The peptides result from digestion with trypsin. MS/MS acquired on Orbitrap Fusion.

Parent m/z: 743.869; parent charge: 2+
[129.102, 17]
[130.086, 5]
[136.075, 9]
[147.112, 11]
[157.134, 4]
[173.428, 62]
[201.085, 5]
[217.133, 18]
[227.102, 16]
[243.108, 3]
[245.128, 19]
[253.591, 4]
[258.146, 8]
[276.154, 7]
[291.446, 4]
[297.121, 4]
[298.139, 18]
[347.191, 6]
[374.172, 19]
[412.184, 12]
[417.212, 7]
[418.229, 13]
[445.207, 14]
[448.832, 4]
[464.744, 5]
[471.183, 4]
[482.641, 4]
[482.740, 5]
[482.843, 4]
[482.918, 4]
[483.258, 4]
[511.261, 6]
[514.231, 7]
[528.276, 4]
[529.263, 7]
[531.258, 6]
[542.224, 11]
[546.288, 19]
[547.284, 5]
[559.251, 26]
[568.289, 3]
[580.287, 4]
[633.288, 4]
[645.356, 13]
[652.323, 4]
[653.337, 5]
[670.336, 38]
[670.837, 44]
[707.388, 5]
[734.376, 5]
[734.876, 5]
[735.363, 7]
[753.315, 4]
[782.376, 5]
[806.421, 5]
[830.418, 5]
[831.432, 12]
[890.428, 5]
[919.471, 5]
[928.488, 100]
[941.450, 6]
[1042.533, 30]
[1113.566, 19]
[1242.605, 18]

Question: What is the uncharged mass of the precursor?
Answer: Using (m/z − 1.00728) × 2, the mass is 1485.723 Da.

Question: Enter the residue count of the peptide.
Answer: 13 residues long.

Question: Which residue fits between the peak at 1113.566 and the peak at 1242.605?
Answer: A difference of 129.039 is observed; it matches glutamate (E), residue mass 129.043.

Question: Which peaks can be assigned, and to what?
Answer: 147.112 (y1), 276.154 (y2), 347.191 (y3), 418.229 (y4), 546.288 (y5), 645.356 (y6), 831.432 (y7), 928.488 (y8), 464.744 (y8 2+), 1042.533 (y9), 1113.566 (y10), 1242.605 (y11), 670.336 (y12 2+), 245.128 (b2), 374.172 (b3), 445.207 (b4), 559.251 (b5), 941.450 (b8), 129.102 (y1-H2O), 130.086 (y1-NH3), 258.146 (y2-H2O), 528.276 (y5-H2O), 529.263 (y5-NH3), 542.224 (b5-NH3), 217.133 (a2), 417.212 (a4), 531.258 (a5), 735.363 (parent-NH3 2+), 201.085 (int(EA)), 227.102 (int(PE)), 298.139 (int(PEA)), 412.184 (int(PEAN)), 653.337 (int(PWVQAA)), 670.837 (y12 2+ iso1)

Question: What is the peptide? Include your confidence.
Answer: FPEANPWVQAAEK
Confidence in the match: 99%

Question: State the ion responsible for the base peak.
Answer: At m/z 928.488 the ion is y8, which denotes the last 8 residues (PWVQAAEK), charge 1+.